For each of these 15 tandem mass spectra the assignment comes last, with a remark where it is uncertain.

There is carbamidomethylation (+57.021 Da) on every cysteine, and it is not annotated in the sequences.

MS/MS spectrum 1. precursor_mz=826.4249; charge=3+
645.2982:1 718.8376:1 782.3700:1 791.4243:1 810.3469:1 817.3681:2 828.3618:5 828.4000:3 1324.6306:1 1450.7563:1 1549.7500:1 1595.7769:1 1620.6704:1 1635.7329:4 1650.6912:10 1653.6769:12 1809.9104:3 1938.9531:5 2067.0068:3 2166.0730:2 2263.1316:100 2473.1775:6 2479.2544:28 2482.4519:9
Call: not identified

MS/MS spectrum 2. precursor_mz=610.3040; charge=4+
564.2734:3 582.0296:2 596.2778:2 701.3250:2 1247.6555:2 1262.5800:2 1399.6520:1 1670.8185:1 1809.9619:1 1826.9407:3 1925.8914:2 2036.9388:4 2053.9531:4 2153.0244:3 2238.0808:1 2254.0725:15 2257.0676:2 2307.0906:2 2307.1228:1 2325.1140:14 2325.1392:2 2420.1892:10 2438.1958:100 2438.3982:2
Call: IATVQHEFLHALGFW(+31.99)HEQSR
Confidence: very low, 35%
Matched peaks: 2438.1958 [prec]; 2254.0725 [y(18)]; 2325.1140 [y(19)]; 2053.9531 [y(16)]; 2036.9388 [y(16)-NH3]; 564.2734 [y(18)++++]; 2153.0244 [y(17)]; 1262.5800 [y(10)]; 1247.6555 [b(11)]; 2307.0906 [y(19)-H2O]; 1925.8914 [y(15)]; 582.0296 [y(19)++++]; 596.2778 [y(9)++]; 1399.6520 [y(11)]

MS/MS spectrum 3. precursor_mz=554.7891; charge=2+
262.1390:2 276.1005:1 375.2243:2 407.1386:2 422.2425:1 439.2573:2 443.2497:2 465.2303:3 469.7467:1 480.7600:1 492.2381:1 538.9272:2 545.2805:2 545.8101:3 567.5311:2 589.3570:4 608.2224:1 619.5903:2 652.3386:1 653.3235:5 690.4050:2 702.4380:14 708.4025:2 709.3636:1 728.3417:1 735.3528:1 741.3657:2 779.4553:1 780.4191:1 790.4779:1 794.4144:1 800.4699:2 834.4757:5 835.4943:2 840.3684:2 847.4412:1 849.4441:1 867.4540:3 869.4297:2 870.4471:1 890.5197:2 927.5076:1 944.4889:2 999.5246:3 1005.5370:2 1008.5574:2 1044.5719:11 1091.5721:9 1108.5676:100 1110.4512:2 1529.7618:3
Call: M(+15.99)QMLK(+86.04)LDK
Confidence: low, 40%
Matched peaks: 1108.5676 [prec]; 702.4380 [y(5)]; 589.3570 [y(4)]; 407.1386 [b(3)]; 262.1390 [y(2)]; 375.2243 [y(3)]; 847.4412 [b(6)]; 276.1005 [b(2)]

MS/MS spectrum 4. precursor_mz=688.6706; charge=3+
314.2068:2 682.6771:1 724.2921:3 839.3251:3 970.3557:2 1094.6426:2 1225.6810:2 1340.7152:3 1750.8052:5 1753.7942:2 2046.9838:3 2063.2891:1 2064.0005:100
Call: IK(+72.02)VEKPVVEMDGDEM(+15.99)TR
Confidence: low, 40%
Matched peaks: 2064.0005 [prec]; 1750.8052 [y(15)]; 724.2921 [y(6)]; 1340.7152 [b(11)]; 839.3251 [y(7)]; 1225.6810 [b(10)]; 1094.6426 [b(9)]; 970.3557 [y(8)]; 314.2068 [b(2)]; 682.6771 [prec-H2O+++]

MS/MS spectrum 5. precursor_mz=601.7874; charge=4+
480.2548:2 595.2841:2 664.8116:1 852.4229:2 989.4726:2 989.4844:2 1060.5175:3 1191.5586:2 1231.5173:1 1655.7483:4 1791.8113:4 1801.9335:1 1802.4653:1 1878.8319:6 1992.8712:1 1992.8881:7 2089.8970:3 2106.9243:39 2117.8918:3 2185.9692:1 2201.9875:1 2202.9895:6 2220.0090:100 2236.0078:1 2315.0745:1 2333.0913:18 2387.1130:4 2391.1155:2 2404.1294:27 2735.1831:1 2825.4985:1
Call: ALLNNSHYYHMAHGK(+72.02)DFASR
Confidence: fairly high, 85%
Residues whose order the peaks leave open: H7-Y9, G14-K15, F17-R20
Matched peaks: 2220.0090 [y(18)]; 2106.9243 [y(17)]; 2404.1294 [prec]; 2333.0913 [y(19)]; 2202.9895 [y(18)-NH3]; 1878.8319 [y(15)]; 1791.8113 [y(14)]; 2089.8970 [y(17)-NH3]; 1060.5175 [y(9)]; 1191.5586 [y(10)]; 480.2548 [y(4)]; 852.4229 [y(7)]; 989.4844 [y(8)]; 595.2841 [y(5)]; 664.8116 [y(11)++]; 2201.9875 [y(18)-H2O]; 1992.8712 [y(16)]; 2315.0745 [y(19)-H2O]

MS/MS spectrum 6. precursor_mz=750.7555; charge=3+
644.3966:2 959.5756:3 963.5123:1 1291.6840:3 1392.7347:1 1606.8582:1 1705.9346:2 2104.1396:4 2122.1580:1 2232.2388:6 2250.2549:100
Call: KPMVLGHEAAGTVTK(+86.04)VGELVK
Confidence: low, 40%
Matched peaks: 2250.2549 [prec]; 2104.1396 [b(20)]; 1291.6840 [b(13)]; 959.5756 [y(8)]; 644.3966 [y(6)]; 1705.9346 [b(16)]; 2122.1580 [y(20)]; 1392.7347 [b(14)]; 963.5123 [b(9)]; 1606.8582 [b(15)]

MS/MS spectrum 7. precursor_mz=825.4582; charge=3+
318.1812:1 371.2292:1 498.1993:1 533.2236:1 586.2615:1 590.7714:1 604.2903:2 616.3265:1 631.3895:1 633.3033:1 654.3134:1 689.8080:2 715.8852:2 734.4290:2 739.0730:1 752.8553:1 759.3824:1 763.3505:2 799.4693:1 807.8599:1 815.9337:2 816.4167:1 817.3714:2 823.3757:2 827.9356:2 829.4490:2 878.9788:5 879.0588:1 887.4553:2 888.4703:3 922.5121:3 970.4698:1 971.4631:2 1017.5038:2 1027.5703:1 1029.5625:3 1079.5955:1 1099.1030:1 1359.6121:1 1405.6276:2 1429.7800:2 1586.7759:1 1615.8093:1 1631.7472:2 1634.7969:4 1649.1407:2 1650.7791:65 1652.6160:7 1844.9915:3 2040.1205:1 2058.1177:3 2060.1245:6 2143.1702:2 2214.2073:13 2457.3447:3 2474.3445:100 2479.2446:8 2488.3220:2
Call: FIGVK(+86.04)SVEVPEELQVHSHLLK
Confidence: low, 40%
Matched peaks: 2214.2073 [y(19)]; 878.9788 [y(15)++]; 1029.5625 [y(17)++]; 2058.1177 [y(17)]; 829.4490 [y(14)++]; 1429.7800 [y(12)]; 734.4290 [y(6)]; 799.4693 [b(7)-H2O]; 318.1812 [b(3)]; 2040.1205 [y(17)-H2O]

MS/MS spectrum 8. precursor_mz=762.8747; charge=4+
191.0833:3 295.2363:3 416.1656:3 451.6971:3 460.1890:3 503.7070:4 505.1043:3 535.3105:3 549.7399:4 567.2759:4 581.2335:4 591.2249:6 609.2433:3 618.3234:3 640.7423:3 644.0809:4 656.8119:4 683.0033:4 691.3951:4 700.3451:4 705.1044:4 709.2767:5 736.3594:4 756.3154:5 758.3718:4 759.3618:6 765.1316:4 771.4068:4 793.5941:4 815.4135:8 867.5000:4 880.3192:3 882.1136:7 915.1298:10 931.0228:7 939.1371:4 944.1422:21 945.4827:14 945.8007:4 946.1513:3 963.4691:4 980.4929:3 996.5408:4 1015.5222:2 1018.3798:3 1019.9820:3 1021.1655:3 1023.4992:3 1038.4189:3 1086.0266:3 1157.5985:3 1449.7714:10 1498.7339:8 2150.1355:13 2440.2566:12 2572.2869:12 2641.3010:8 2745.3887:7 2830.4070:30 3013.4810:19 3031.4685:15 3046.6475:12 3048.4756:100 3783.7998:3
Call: SMSTAMQYCQQGLIHPHTGAVFKLEK(+86.04)
Confidence: very low, 25%
Matched peaks: 3048.4756 [prec]; 2830.4070 [y(24)]; 944.1422 [y(24)+++]; 2440.2566 [y(20)]; 915.1298 [y(23)+++]; 931.0228 [y(16)++]; 591.2249 [b(6)-H2O]; 771.4068 [y(19)+++]; 758.3718 [prec-H2O++++]; 191.0833 [a(2)]; 460.1890 [b(5)-H2O]; 609.2433 [b(6)]

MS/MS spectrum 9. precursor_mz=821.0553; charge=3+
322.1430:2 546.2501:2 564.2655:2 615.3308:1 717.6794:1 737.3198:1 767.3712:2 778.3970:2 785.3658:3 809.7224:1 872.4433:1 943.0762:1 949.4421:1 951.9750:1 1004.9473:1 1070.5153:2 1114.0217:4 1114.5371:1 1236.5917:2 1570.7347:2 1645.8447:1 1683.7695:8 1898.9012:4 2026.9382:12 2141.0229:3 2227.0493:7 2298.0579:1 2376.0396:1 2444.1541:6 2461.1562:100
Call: YASIEK(+86.04)NGEFFMSPHDFVTR
Confidence: low, 40%
Matched peaks: 2461.1562 [prec]; 2026.9382 [y(16)]; 1683.7695 [y(14)]; 2227.0493 [y(18)]; 1114.0217 [y(18)++]; 785.3658 [y(13)++]; 1236.5917 [y(10)]; 778.3970 [b(6)]; 546.2501 [b(5)-H2O]; 564.2655 [b(5)]; 322.1430 [b(3)]; 1070.5153 [y(17)++]; 1004.9473 [y(16)-H2O++]; 2298.0579 [y(19)]; 949.4421 [y(15)++]

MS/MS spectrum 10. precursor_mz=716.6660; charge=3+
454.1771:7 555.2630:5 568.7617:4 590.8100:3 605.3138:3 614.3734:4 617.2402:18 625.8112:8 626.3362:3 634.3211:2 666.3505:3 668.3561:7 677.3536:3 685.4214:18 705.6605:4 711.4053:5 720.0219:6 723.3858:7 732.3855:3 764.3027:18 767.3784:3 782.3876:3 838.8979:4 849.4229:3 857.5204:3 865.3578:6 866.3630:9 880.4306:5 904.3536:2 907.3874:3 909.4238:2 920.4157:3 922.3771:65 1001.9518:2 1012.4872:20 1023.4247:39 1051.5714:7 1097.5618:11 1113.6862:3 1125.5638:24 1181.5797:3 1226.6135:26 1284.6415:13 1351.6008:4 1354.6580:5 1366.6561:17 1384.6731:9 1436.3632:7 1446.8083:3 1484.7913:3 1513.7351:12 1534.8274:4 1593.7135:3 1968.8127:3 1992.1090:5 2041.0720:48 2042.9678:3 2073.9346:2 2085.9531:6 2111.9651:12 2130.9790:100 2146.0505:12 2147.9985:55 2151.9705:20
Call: GW(+3.99)HAVIETNLTGTFYM(+15.99)CK
Confidence: fairly high, 85%
Residues whose order the peaks leave open: G1-V5, T8-N9, M16-K18
Matched peaks: 922.3771 [y(7)]; 1023.4247 [y(8)]; 1226.6135 [b(11)]; 1125.5638 [b(10)]; 1012.4872 [b(9)]; 764.3027 [y(5)]; 617.2402 [y(4)]; 1366.6561 [b(13)-H2O]; 1513.7351 [b(14)-H2O]; 1384.6731 [b(13)]; 668.3561 [b(6)]; 454.1771 [y(3)]; 865.3578 [y(6)]; 555.2630 [b(5)]; 880.4306 [b(8)-H2O]; 1351.6008 [y(11)]; 838.8979 [b(15)-H2O++]; 568.7617 [y(9)++]; 1593.7135 [y(13)]; 2073.9346 [y(17)-NH3]; 904.3536 [y(7)-H2O]

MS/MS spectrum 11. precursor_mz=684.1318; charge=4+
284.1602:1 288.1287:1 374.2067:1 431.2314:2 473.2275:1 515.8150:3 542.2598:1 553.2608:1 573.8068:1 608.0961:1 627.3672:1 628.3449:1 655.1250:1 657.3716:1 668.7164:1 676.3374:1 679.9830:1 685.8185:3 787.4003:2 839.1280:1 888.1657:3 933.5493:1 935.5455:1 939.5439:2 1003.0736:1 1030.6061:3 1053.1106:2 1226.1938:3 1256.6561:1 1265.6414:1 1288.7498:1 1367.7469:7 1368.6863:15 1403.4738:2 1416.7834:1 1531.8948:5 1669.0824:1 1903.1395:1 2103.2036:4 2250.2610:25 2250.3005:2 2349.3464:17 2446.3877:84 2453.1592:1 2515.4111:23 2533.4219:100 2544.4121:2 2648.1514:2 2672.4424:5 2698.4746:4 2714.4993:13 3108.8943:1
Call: AESPVFVQTDKPIYKPGQIVK(+86.04)FR
Confidence: very low, 35%
Matched peaks: 2533.4219 [y(21)]; 2446.3877 [y(20)]; 2250.2610 [y(18)]; 2515.4111 [y(21)-H2O]; 2349.3464 [y(19)]; 1531.8948 [y(12)]; 2103.2036 [y(17)]; 515.8150 [y(8)++]; 1030.6061 [y(8)]; 888.1657 [y(22)+++]; 431.2314 [SPVF internal]; 284.1602 [SPV internal]; 933.5493 [y(7)]; 374.2067 [PIY internal]; 668.7164 [y(16)+++]

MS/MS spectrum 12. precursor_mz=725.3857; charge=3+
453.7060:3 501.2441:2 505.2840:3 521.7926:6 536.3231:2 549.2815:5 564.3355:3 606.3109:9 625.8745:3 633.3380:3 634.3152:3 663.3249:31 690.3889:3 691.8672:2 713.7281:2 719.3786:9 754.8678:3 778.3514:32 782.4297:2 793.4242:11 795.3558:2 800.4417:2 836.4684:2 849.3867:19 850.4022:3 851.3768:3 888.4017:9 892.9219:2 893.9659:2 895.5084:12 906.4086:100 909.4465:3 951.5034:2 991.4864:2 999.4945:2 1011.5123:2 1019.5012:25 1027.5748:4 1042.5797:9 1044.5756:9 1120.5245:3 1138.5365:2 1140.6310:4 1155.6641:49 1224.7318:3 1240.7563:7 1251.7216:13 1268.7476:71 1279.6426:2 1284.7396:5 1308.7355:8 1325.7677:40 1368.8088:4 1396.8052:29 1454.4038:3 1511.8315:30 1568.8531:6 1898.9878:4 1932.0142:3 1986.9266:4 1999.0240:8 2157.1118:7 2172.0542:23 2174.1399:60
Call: KNPPK(+86.04)MLFLLGADGGCITR
Confidence: medium, 80%
Close rivals: K(+86.04)NPPKMLFLLGADGGCITR - very low, 10%
These differ only in where the modification sits.
Matched peaks, assuming the first: 906.4086 [y(9)]; 1268.7476 [b(10)]; 2174.1399 [prec]; 1155.6641 [b(9)]; 1325.7677 [b(11)]; 778.3514 [y(7)]; 663.3249 [y(6)]; 1511.8315 [b(13)]; 1396.8052 [b(12)]; 1019.5012 [y(10)]; 849.3867 [y(8)]; 1251.7216 [b(10)-NH3]; 895.5084 [b(7)]; 719.3786 [prec-H2O+++]; 1042.5797 [b(8)]; 888.4017 [y(9)-H2O]; 1308.7355 [b(11)-NH3]; 1240.7563 [a(10)]; 521.7926 [b(8)++]; 1568.8531 [b(14)]; 549.2815 [y(4)]; 1368.8088 [a(12)]; 1898.9878 [b(17)]; 690.3889 [b(12)-NH3++]; 1932.0142 [y(17)]; 453.7060 [y(9)++]; 625.8745 [b(10)-H2O++]; 505.2840 [MLFL internal]; 782.4297 [b(6)]; 501.2441 [y(10)-H2O++]; 800.4417 [PPK(+86.04)MLF internal]; 1279.6426 [y(12)]

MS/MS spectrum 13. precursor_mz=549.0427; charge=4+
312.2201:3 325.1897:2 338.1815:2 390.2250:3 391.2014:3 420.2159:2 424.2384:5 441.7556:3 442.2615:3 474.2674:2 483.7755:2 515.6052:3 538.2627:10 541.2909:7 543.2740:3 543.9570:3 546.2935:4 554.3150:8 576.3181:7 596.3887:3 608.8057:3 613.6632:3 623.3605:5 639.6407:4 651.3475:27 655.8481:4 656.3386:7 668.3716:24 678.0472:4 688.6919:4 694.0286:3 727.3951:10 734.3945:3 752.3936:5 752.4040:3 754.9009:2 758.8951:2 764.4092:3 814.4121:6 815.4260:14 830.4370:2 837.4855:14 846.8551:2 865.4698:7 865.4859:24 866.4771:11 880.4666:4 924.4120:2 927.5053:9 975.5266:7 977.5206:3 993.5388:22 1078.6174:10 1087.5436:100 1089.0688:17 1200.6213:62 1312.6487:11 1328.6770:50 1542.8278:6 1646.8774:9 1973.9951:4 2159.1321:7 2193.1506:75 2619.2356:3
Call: LSHEALK(+86.04)QICLSGLHSWK
Confidence: fairly high, 90%
Residues whose order the peaks leave open: S2-H3, G13-L14, S16-K18
Matched peaks: 1087.5436 [y(9)]; 2193.1506 [prec]; 1200.6213 [y(10)]; 1328.6770 [y(11)]; 651.3475 [b(6)]; 993.5388 [b(8)]; 837.4855 [a(7)]; 727.3951 [y(6)]; 538.2627 [b(5)]; 927.5053 [y(8)]; 656.3386 [y(11)-NH3++]; 865.4698 [b(7)]; 975.5266 [b(8)-H2O]; 576.3181 [y(14)+++]; 814.4121 [y(7)]; 1542.8278 [y(12)]; 424.2384 [b(7)-H2O++]; 655.8481 [y(11)-H2O++]; 546.2935 [b(14)+++]; 694.0286 [y(17)+++]; 420.2159 [y(3)]; 338.1815 [b(3)]

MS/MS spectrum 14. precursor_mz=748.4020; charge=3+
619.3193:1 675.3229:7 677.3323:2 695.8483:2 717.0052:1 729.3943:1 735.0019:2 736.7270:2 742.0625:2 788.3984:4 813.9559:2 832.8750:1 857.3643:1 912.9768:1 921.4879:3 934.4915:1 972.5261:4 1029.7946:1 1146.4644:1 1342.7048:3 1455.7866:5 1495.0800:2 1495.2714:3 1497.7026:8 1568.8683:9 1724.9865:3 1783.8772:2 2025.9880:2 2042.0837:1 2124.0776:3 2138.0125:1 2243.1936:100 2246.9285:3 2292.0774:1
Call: ANK(+86.04)HHFLHSLALLGVPSCR
Confidence: very low, 35%
Matched peaks: 2243.1936 [prec]; 1568.8683 [b(13)]; 675.3229 [y(6)]; 1455.7866 [b(12)]; 788.3984 [y(7)]; 972.5261 [y(9)]; 1342.7048 [b(11)]; 934.4915 [b(7)]

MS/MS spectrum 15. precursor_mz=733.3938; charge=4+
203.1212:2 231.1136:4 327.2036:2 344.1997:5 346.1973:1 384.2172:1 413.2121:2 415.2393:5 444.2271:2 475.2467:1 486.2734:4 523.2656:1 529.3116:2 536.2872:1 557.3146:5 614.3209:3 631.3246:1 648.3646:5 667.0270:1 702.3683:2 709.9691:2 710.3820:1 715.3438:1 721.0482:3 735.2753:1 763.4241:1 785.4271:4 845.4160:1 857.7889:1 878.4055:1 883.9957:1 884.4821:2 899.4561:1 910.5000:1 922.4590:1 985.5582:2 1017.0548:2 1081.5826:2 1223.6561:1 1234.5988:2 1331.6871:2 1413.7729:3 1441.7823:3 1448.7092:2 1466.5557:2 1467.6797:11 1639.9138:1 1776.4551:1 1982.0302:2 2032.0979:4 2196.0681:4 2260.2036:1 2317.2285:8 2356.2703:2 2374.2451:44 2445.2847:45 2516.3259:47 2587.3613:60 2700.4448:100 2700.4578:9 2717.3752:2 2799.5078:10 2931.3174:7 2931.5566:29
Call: MVLAAAGGVEHQQLLDLAQK(+72.02)HLSSVSR
Confidence: fairly high, 85%
Residues whose order the peaks leave open: H11-Q12, Q13-L14, L15-K20, L22-R27
Matched peaks: 2700.4448 [y(25)]; 2587.3613 [y(24)]; 2516.3259 [y(23)]; 2445.2847 [y(22)]; 2374.2451 [y(21)]; 2799.5078 [y(26)]; 2317.2285 [y(20)]; 557.3146 [b(6)]; 648.3646 [y(6)]; 344.1997 [b(3)]; 415.2393 [b(4)]; 231.1136 [b(2)]; 2032.0979 [y(17)]; 785.4271 [y(7)]; 486.2734 [b(5)]; 721.0482 [y(18)+++]; 203.1212 [a(2)]; 327.2036 [LAAA internal]; 2356.2703 [y(21)-H2O]; 883.9957 [y(15)++]; 384.2172 [y(7)-H2O++]; 763.4241 [y(13)++]; 2260.2036 [y(19)]; 899.4561 [b(10)]

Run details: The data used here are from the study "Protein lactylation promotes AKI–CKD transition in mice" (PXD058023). The specimen is from Mus musculus. Proteins were digested with trypsin. For these measurements the instrument was timsTOF Pro. Fragments with a clear isotope pattern were recalculated as singly charged ions.